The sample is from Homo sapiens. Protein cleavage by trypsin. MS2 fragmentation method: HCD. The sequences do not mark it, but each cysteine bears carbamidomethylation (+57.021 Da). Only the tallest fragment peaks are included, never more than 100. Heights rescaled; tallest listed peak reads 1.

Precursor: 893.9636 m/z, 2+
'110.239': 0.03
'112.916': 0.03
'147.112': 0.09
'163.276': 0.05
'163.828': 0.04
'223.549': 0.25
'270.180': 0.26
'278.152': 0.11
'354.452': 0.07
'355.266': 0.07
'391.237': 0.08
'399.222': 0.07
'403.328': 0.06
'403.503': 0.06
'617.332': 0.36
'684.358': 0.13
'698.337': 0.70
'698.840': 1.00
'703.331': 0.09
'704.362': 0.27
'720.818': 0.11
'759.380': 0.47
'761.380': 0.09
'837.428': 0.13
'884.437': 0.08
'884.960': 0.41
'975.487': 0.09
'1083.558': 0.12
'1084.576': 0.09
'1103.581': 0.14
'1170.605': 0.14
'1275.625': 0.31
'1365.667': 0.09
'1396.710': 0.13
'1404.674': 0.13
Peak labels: 147.112: y1 | 270.180: b3 | 278.152: y2 | 391.237: y3 | 399.222: internal GVIE | 617.332: y5 | 684.358: b7 | 698.840: b14²⁺ | 704.362: y6 | 759.380: y14²⁺ | 837.428: y16²⁺ | 884.960: parent-H2O²⁺ | 975.487: y9 | 1083.558: b11 | 1103.581: y10 | 1170.605: b12 | 1275.625: y12 | 1396.710: b14 | 1404.674: y13
Best hit: IGVIEGDKEAASPELMK (0.99)
Modified residues: none | Molecular formula: C77H131N19O27S | Error: -3.1 ppm | Explained intensity: 70% | Order not fixed by the main ion series: G2-V3, G6-D7, E9-A11, P13-E14